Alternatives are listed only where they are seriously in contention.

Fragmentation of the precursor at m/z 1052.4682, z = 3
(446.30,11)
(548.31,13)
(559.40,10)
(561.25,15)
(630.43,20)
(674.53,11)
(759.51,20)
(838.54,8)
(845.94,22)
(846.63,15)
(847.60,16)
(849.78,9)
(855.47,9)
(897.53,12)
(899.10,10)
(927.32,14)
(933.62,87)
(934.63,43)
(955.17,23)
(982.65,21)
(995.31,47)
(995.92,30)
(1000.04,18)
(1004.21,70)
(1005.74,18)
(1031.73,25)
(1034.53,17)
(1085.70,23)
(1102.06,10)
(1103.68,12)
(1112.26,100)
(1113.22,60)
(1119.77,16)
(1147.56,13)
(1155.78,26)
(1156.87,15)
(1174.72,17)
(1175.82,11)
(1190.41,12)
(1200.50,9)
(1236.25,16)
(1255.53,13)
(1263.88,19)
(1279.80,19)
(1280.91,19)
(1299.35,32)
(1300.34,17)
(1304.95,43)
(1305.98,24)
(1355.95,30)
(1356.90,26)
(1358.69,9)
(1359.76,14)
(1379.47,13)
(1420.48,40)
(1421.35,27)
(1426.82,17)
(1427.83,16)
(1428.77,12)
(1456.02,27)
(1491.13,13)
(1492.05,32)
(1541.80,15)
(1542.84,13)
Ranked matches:
* (+57.02)-VDEFPLC(+57.02)GHM(+15.99)VSDEYEQLSSEALEAAR (uncertain)
Marked peaks:
- 446.30: y4
- 559.40: y5
- 630.43: y6
- 759.51: y7
- 846.63: y8
- 933.62: y9
- 1174.72: y11
- 1119.77: y20++
- 1304.95: y23++
- 548.31: b4
- 1358.69: b11
- 927.32: b15++
- 1112.26: b18++
- 1155.78: b19++
- 1263.88: b21++
- 1299.35: b22++
- 1355.95: b23++
- 1420.48: b24++
- 1456.02: b25++
- 982.65: b16-H2O++
- 1491.13: b26++ or y26-H2O++
- 934.63: y9 isotope
- 1175.82: y11 isotope

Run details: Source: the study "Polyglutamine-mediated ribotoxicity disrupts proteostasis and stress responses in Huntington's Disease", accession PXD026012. The study covers Homo sapiens and Mus musculus. Recorded for this sample: method: CID, ion trap MS/MS peak list (MaxQuant). The protease used was trypsin. Fragment masses are of low resolution, good to about 0.5 m/z.